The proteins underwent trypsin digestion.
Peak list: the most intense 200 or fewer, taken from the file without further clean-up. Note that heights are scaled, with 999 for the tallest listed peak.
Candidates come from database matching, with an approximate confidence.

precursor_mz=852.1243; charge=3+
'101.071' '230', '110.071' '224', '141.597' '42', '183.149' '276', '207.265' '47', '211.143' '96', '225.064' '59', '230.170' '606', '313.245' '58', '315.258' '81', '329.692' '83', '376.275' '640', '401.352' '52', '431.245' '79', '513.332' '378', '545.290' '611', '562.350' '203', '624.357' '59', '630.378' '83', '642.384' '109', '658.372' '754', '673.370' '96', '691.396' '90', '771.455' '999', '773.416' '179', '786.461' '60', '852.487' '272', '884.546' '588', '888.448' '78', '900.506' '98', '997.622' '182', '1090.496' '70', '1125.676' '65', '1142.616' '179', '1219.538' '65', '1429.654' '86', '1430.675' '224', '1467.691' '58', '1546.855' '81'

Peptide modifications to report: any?
Yes. To report: a TMT 6/10/11-plex tag on the N-terminus and a TMT 6/10/11-plex tag on K18.

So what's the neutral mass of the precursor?
That works out to 2553.351 Da: (m/z − 1.00728) × 3.

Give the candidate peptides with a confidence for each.
1. [TMT6plex]-SNNILLLQPIESDDMEHK[TMT6plex]	high

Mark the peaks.
101.071 [immonium Q], 110.071 [immonium H], 183.149 [PI-CO internal], 211.143 [PI internal], 230.170 [whole tag], 376.275 [y1], 431.245 [b2], 513.332 [y2], 545.290 [b3], 624.357 [y3-H2O], 630.378 [a4], 642.384 [y3], 658.372 [b4], 771.455 [b5], 773.416 [y4], 884.546 [b6], 888.448 [y5], 997.622 [b7], 1090.496 [y7], 1125.676 [b8], 1219.538 [y8], 1429.654 [y10]

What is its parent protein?
Mitogen-activated protein kinase kinase kinase 11 (MAP3K11, Q16584), residues 244 to 261.

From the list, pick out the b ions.
b2, b3, b4, b5, b6, b7 and b8.

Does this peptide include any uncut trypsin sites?
No, none.

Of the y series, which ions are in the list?
y1, y2, y3, y4, y5, y7, y8 and y10.